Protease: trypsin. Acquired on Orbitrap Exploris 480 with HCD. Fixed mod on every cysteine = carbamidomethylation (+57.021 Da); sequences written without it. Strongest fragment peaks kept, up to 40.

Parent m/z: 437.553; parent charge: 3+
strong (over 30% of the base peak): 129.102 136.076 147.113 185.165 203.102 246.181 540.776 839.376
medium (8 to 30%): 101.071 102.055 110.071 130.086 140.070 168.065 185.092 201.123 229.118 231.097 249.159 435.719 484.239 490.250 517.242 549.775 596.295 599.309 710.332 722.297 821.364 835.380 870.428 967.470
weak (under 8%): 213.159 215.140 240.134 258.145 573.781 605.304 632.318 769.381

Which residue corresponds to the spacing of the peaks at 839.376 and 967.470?
The step is 128.094; lysine (K) has residue mass 128.095 and matches it.

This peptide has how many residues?
Length: 11 residues.

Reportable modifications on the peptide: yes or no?
No, none to report.

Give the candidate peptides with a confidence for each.
TEIKEGYEDVK
Probability correct: 99%

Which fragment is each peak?
102.055 imm. E, 129.102 y1-18, 130.086 y1-17, 136.076 imm. Y, 147.113 y1, 203.102 a2, 231.097 b2, 240.134 internal KE-18, 246.181 y2, 258.145 internal KE, 484.239 y8^2+, 490.250 y4, 540.776 y9^2+, 596.295 y10-18^2+, 605.304 y10^2+, 710.332 y6, 821.364 y7-18, 839.376 y7, 967.470 y8

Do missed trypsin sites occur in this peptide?
n = 1; after K4.

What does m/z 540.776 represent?
m/z 540.776 is labelled y9^2+, which refers to the last 9 residues (IKEGYEDVK), charge 2+.

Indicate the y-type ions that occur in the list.
y1, y2, y4, y6, y7, y8, y9 and y10.

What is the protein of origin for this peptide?
YtxH domain-containing protein (GAO51_04880, A0A6I0PQI2, Bacteroides thetaiotaomicron), residues 102 to 112 (shared; other genes: 3).